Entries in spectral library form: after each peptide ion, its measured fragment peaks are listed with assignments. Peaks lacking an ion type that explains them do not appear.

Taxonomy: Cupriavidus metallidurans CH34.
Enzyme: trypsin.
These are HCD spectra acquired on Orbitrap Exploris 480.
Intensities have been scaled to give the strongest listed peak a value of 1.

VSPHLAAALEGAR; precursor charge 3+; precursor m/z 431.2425
158.092 (0.29) [y1-NH3]
159.113 (0.38) [a2]
175.118 (0.80) [y1]
187.107 (0.57) [b2]
229.125 (0.11) [y2-NH3]
303.176 (1.00) [y3]
322.150 (0.15) [int SPH]
393.226 (0.19) [a4]
414.210 (0.23) [y4-H2O]
421.216 (0.14) [b4]
490.275 (0.80) [int PHLAA]
504.777 (0.20) [y10++]
534.306 (0.12) [b5]
545.304 (0.40) [y5]
561.313 (0.22) [int PHLAAA]
605.336 (0.18) [b6]
616.346 (0.29) [y6]
687.377 (0.25) [y7]
758.412 (0.76) [y8]
871.503 (0.48) [y9]
P(correct): 99%

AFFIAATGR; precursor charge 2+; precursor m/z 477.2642
112.087 (0.04) [R-NH3 immonium]
120.081 (1.00) [F immonium]
158.092 (0.06) [y1-NH3]
175.119 (0.46) [y1]
191.118 (0.66) [a2]
219.112 (0.23) [b2]
229.128 (0.03) [y5-H2O++]
333.189 (0.03) [y3]
366.180 (0.04) [b3]
404.223 (0.06) [y4]
475.261 (0.26) [y5]
588.346 (0.14) [y6]
621.336 (0.21) [b6]
735.415 (0.14) [y7]
P(correct): 99%

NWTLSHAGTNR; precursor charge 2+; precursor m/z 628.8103
159.091 (0.35) [W immonium]
175.119 (0.17) [y1]
187.143 (0.07) [int TL-CO]
209.103 (0.05) [int HA]
215.139 (0.03) [int TL]
225.098 (0.06) [int SH]
270.124 (0.04) [int WT-H2O]
273.134 (0.79) [a2]
283.119 (0.07) [b2-H2O]
284.102 (0.15) [b2-NH3]
288.133 (0.03) [int WT]
289.162 (0.04) [y2]
296.136 (0.03) [int SHA]
301.129 (0.57) [b2]
328.166 (0.15) [y6++]
371.683 (0.16) [y7++]
384.165 (0.32) [b3-H2O]
402.177 (0.15) [b3]
428.228 (0.07) [y8++]
439.229 (0.03) [int TLSH]
447.230 (0.29) [y4]
469.745 (0.08) [y9-H2O++]
478.749 (0.17) [y9++]
497.253 (0.03) [b4-H2O]
501.239 (0.04) [y5-NH3]
518.267 (0.44) [y5]
563.279 (0.09) [y10-NH3++]
571.786 (0.08) [y10++]
620.301 (0.07) [precursor-NH3++]
638.301 (0.06) [y6-NH3]
655.326 (0.46) [y6]
724.349 (0.06) [y7-H2O]
725.330 (0.07) [y7-NH3]
742.358 (0.89) [y7]
837.427 (0.05) [y8-H2O]
838.417 (0.05) [y8-NH3]
855.442 (0.70) [y8]
938.477 (0.07) [y9-H2O]
956.489 (1.00) [y9]
P(correct): 99%